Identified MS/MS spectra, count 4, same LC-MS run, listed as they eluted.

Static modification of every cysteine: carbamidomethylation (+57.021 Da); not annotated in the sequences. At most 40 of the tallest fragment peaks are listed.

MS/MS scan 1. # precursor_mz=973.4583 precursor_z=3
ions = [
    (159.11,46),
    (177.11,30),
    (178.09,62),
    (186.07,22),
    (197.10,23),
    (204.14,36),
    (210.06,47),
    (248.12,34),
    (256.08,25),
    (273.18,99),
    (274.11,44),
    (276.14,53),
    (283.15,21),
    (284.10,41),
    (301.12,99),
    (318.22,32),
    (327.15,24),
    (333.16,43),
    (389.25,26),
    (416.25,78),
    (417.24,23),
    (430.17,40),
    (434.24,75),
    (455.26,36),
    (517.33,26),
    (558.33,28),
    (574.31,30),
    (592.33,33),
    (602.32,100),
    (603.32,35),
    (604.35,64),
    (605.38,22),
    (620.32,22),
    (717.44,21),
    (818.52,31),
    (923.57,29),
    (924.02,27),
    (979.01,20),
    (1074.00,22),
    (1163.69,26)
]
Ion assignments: 204.14: y(2) +GK; 318.22: y(3) +N; 389.25: y(4) +A; 517.33: y(6) +GA; 604.35: y(7) +S; 717.44: y(8) +L; 818.52: y(9) +T; 1163.69: y(12) +NCA; 923.57: y(19)++; 1074.00: y(22)++ +TAQ; 301.12: b(2) +NW; 430.17: b(3) +E; 186.07: y(2)-H2O; 283.15: b(2)-H2O; 284.10: b(2)-NH3; 273.18: a(2); 159.11: imm. W; 605.38: y(7) M+1
Match: NWETEITAQPDGGKVENCATLSGAANGK
Estimated probability: 0.90
Modifications: only the fixed ones
Elemental formula: C121H192N36O46S
Precursor neutral mass: 2917.353 Da

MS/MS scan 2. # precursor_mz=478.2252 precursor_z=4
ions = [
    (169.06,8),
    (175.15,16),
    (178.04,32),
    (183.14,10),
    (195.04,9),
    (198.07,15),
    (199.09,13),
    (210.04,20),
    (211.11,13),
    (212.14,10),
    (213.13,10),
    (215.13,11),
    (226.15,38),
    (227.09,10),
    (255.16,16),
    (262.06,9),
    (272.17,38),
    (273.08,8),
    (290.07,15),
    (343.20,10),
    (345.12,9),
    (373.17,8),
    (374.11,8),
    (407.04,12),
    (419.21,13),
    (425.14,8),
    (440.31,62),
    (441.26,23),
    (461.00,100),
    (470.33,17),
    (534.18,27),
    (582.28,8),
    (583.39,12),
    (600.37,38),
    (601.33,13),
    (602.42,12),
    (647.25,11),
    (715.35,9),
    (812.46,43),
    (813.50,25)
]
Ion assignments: 175.15: y(1) +R; 272.17: y(2) +P; 343.20: y(3) +A; 440.31: y(4) +P; 600.37: y(5) +C; 715.35: y(6) +D; 812.46: y(7) +P; 290.07: b(2) +CE; 419.21: b(3) +E; 534.18: b(4) +D; 647.25: b(5) +L; 255.16: y(2)-NH3; 582.28: y(5)-H2O; 262.06: a(2); 441.26: y(4) M+1; 601.33: y(5) M+1; 813.50: y(7) M+1
Match: CEEDLLLPQPDCPAPR
Estimated probability: 0.99
Modifications: only the fixed ones
Elemental formula: C80H128N22O28S2
Precursor neutral mass: 1908.872 Da

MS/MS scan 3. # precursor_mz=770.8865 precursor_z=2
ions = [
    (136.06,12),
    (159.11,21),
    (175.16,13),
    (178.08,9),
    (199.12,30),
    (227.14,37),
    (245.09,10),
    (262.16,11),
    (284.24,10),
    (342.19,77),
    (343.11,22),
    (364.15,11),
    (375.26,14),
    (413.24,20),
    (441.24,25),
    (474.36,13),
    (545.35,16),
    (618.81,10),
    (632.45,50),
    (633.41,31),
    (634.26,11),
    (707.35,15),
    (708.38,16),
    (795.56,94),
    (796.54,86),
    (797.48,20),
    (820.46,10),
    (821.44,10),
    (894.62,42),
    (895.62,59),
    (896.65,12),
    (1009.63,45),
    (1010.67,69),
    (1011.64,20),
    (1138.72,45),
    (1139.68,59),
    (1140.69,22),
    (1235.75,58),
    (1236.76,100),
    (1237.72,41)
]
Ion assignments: 175.16: y(1) +R; 262.16: y(2) +S; 474.36: y(4) +VL; 545.35: y(5) +A; 632.45: y(6) +S; 795.56: y(7) +Y; 894.62: y(8) +V; 1009.63: y(9) +D; 1138.72: y(10) +E; 1235.75: y(11) +P; 159.11: b(2) +TG; 375.26: y(3) or a(4); 136.06: imm. Y
Match: TGFPEDVYSAVLSR
Estimated probability: 0.99
Modifications: none
Elemental formula: C69H105N17O23
Precursor neutral mass: 1539.758 Da

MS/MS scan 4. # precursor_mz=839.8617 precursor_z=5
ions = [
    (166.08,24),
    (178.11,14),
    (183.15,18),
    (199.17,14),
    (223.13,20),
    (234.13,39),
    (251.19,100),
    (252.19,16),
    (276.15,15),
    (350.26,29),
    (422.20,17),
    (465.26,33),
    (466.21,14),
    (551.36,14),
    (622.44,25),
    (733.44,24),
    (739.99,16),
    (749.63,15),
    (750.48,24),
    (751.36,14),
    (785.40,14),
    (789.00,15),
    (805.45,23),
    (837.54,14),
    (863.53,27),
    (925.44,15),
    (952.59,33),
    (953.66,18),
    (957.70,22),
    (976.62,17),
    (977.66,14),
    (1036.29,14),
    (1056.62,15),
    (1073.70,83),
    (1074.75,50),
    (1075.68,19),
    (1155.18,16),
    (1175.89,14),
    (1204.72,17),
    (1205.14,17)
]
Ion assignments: 422.20: y(3) +FQK; 551.36: y(4) +E; 276.15: y(4)++; 622.44: y(5) +A; 750.48: y(6) +Q; 863.53: y(7) +L; 976.62: y(8) +L; 1073.70: y(9) +P; 251.19: b(2) +LH; 350.26: b(3) +V; 465.26: b(4) +D; 805.45: b(7) +PEN; 952.59: b(8) +F; 789.00: b(14)++; 733.44: y(6)-NH3; 1056.62: y(9)-NH3; 223.13: a(2); 466.21: b(4) M+1; 751.36: y(6) M+1; 953.66: b(8) M+1; 1074.75: y(9) M+1
Match: LHVDPENFKLLGNVLVVVLARHHGSEFTPLLQAEFQK
Estimated probability: 0.90
Modifications: none
Elemental formula: C194H304N52O52
Precursor neutral mass: 4194.272 Da

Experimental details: The proteins had been digested by trypsin. Acquired with HCD fragmentation. MS2 resolution: low (0.5 m/z tolerance).